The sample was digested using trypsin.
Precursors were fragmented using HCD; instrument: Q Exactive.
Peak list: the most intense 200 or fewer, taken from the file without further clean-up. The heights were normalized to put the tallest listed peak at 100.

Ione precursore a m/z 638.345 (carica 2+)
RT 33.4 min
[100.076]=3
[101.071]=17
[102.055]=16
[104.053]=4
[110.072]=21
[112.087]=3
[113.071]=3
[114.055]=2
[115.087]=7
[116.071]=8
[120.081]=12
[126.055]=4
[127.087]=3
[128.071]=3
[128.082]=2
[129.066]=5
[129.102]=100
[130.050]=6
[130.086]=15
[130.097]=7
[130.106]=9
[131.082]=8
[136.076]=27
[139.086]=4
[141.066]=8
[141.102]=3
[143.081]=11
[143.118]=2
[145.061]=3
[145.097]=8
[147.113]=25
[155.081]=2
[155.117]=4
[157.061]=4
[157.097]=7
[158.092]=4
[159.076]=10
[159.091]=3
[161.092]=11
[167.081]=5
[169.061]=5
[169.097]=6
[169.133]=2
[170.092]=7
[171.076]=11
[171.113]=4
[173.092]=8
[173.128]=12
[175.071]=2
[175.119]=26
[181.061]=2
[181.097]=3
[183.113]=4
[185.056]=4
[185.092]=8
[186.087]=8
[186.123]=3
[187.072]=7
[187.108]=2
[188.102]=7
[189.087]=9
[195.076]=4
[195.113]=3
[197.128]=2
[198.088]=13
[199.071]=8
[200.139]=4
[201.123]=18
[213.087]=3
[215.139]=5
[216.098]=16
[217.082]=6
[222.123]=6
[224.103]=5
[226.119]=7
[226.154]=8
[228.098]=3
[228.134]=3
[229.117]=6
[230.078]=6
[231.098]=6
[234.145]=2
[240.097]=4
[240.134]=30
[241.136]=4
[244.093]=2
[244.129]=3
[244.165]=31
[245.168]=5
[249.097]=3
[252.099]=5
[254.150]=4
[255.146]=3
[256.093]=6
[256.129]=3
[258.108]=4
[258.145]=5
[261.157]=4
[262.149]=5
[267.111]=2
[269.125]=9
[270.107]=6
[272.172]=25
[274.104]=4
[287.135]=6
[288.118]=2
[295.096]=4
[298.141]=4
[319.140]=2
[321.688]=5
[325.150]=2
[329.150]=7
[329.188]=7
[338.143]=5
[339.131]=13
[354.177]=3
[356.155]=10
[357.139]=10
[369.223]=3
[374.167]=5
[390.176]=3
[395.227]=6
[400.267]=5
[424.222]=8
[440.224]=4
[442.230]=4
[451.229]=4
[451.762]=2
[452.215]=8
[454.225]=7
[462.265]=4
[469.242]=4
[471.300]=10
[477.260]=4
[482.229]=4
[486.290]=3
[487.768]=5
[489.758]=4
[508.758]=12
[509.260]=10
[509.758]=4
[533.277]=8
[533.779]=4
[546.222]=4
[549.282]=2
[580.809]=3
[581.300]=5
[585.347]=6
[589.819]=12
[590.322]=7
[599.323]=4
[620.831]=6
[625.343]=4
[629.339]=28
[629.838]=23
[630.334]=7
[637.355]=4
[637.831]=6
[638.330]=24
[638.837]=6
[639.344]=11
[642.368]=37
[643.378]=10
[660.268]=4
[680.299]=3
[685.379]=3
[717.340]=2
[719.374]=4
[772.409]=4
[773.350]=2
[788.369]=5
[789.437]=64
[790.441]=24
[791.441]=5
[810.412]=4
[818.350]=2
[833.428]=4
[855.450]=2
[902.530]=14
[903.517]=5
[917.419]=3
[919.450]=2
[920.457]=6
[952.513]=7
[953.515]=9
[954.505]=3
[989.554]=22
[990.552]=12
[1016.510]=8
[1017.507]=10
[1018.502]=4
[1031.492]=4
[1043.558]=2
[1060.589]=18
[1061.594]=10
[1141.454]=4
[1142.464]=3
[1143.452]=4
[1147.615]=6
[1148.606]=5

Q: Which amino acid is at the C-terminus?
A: Arginine, written R.

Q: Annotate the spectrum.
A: 101.071 is a1, 112.087 is immonium R-NH3, 120.081 is immonium F, 158.092 is y1-NH3, 175.119 is y1, 188.102 is a2, 198.088 is b2-H2O, 199.071 is b2-NH3, 216.098 is b2, 255.146 is y2-NH3, 269.125 is b3-H2O, 270.107 is b3-NH3, 272.172 is y2, 287.135 is b3, 319.140 is int. FGN, 321.688 is y6++, 356.155 is b4-H2O, 357.139 is b4-NH3, 374.167 is b4, 390.176 is int. FGNA, 395.227 is y7++, 400.267 is y3, 451.762 is y8++, 469.242 is b5-H2O, 471.300 is y4, 585.347 is y5, 625.343 is y6-NH3, 629.339 is precursor-H2O++, 629.838 is precursor-H2O++ iso1, 630.334 is precursor-H2O++ iso2, 642.368 is y6, 772.409 is y7-NH3, 789.437 is y7, 790.441 is y7 iso1, 791.441 is y7 iso2, 989.554 is y9, 990.552 is y9 iso1, 1043.558 is y10-NH3, 1060.589 is y10, 1061.594 is y10 iso1, 1147.615 is y11

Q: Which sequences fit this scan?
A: QSASIFGNAKPR
Confidence in the match: 99%

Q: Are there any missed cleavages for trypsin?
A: No.

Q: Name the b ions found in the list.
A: b2, b3 and b4.

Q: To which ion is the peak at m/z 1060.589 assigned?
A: That peak, m/z 1060.589, is y10: the last 10 residues (ASIFGNAKPR), charge 1+.

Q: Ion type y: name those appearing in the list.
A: y1, y2, y3, y4, y5, y6, y7, y8, y9, y10 and y11.